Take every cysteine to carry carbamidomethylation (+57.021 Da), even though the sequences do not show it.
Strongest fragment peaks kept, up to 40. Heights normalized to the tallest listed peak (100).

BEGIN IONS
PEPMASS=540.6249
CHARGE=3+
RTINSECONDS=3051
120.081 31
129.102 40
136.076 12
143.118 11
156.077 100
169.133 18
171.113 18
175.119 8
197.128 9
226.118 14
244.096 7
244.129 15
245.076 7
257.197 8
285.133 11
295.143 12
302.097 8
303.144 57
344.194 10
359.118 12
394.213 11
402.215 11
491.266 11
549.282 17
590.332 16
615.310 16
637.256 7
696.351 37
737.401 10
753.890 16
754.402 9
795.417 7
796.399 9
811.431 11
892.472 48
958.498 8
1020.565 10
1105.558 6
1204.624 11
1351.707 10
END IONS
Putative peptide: LGGEDKKPVFFVFH (prob. 99%)
PTMs: none
Calculated mass: 1618.8508 Da
Cleavages seen: 10 of 13
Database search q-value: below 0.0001
Order not shown by the fragments: G3-K6
Peak identities: 156.077 [y1], 303.144 [y2], 402.215 [y3], 549.282 [y4], 696.351 [y5], 795.417 [y6], 892.472 [y7], 1020.565 [y8], 753.890 [y13++], 171.113 [b2], 285.133 [y2-H2O], 143.118 [a2], 169.133 [PV-CO internal], 197.128 [PV internal], 244.129 [DK internal], 245.076 [ED internal], 257.197 [KK internal], 295.143 [FF internal], 302.097 [GED internal], 344.194 [PVF internal], 359.118 [GGED internal], 394.213 [VFF internal], 491.266 [PVFF internal], 590.332 [PVFFV internal], 737.401 [PVFFVF internal], 120.081 [F immonium]

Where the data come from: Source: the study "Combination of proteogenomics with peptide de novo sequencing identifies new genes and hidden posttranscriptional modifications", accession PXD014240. Organism of origin: Sordaria macrospora. Sample details: strain: R19027 (wild type); genotype: wild type; genome: PRJNA391581; material: mycelium; time: 7 days; medium: BMM liquid medium; method: trypsin digestion, pH 8. The digesting enzyme was trypsin.